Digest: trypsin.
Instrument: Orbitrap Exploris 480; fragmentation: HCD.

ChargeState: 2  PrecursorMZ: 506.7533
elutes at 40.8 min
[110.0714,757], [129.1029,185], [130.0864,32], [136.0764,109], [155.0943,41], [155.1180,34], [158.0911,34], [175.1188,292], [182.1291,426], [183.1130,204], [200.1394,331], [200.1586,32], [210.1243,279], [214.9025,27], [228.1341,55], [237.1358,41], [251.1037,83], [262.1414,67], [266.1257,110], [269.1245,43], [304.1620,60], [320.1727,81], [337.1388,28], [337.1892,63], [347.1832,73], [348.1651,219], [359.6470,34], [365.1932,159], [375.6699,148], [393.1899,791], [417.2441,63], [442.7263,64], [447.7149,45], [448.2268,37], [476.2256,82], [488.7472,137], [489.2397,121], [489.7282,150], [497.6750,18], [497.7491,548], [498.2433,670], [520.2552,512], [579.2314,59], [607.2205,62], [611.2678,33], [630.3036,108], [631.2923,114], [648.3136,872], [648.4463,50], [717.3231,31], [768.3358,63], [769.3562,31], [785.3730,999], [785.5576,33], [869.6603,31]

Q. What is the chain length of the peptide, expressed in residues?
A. It has 8 residues.

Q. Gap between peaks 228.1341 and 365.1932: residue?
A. Gap 137.0591: histidine (H), residue mass 137.0589.

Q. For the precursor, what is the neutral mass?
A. 1011.492 Da, which is the difference m/z − 1.00728 multiplied by 2.

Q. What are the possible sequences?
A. QVHQCIER, secure

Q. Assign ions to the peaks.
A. 785.3730 [y6] | 648.3136 [y5] | 393.1899 [y6++] | 110.0714 [imm(H)] | 498.2433 [prec-NH3++] | 497.7491 [prec-H2O++] | 520.2552 [y4] | 200.1394 [a2] | 175.1188 [y1] | 210.1243 [b2-H2O] | 348.1651 [b3-NH3] | 365.1932 [b3] | 631.2923 [y5-NH3] | 266.1257 [int HQ] | 630.3036 [y5-H2O] | 476.2256 [b4-NH3] | 347.1832 [b3-H2O] | 442.7263 [y7++] | 417.2441 [y3] | 304.1620 [y2] | 579.2314 [b5-NH3] | 228.1341 [b2] | 237.1358 [int VH] | 158.0911 [y1-NH3]